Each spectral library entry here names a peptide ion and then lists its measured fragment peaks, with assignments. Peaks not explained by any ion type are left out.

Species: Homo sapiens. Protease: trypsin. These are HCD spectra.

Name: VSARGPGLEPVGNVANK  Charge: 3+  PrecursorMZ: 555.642
798.448   100% "y8"
867.469   94% "b9"
399.727   82% "y8^2"
738.426   72% "b8"
602.328   62% "y6"
102.055   44% "E immonium"
625.339   32% "b7"
701.397   31% "y7"
783.428   30% "y16^2"
129.102   27% "y1-H2O"
169.133   27% "int(PV-CO)"
147.113   25% "y1"
839.474   18% "a9"
710.438   17% "a8"
434.240   16% "b9^2"
187.108   12% "b2"
261.157   12% "y2"
332.194   12% "y3"
197.129   12% "int(PV)"
467.263   11% "int(PVGNV)"
130.086   10% "y1-NH3"
414.246   9% "b4"
523.298   9% "b11-H2O^2"
369.716   9% "b8^2"
781.424   9% "y8-NH3"
545.306   8% "y5"
368.196   8% "int(PVGN)"
431.264   8% "y4"
159.114   7% "a2"
254.152   7% "int(PVG)"
169.098   7% "b2-H2O"
774.427   6% "y16-H2O^2"
258.146   5% "b3"
585.301   5% "y6-NH3"
How sure: 0.99

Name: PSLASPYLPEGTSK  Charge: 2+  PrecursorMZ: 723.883
618.311   100% "y6"
991.512   81% "y9"
185.093   54% "b2"
280.167   48% "b3-H2O"
298.177   45% "b3"
1078.543   43% "y10"
167.082   38% "b2-H2O"
157.098   25% "a2"
369.216   23% "b4"
1149.578   22% "y11"
129.103   21% "y1-H2O"
600.296   20% "y6-H2O"
456.247   18% "b5"
731.397   18% "y7"
136.076   17% "Y immonium"
147.113   17% "y1"
438.237   16% "b5-H2O"
392.216   16% "y4"
341.219   15% "a4"
130.087   13% "y1-NH3"
201.124   11% "int(SL)"
234.145   10% "y2"
374.206   9% "y4-H2O"
894.456   9% "y8"
715.366   8% "parent-NH3^2"
496.257   8% "y9^2"
261.124   7% "int(PY)"
351.205   7% "b4-H2O"
227.103   6% "int(PE)"
238.120   4% "int(ASP-H2O)"
256.130   4% "int(ASP)"
185.129   4% "int(LA)"
348.155   4% "int(SPY)"
716.359   4% "b7"
973.491   4% "y9-H2O"
270.181   4% "a3"
272.161   4% "int(SLA)"
1060.540   3% "y10-H2O"
698.352   3% "b7-H2O"
173.129   3% "int(SL-CO)"
233.129   3% "int(PY-CO)"
461.240   3% "int(SPYL)"
199.108   3% "int(PE-CO)"
How sure: 0.99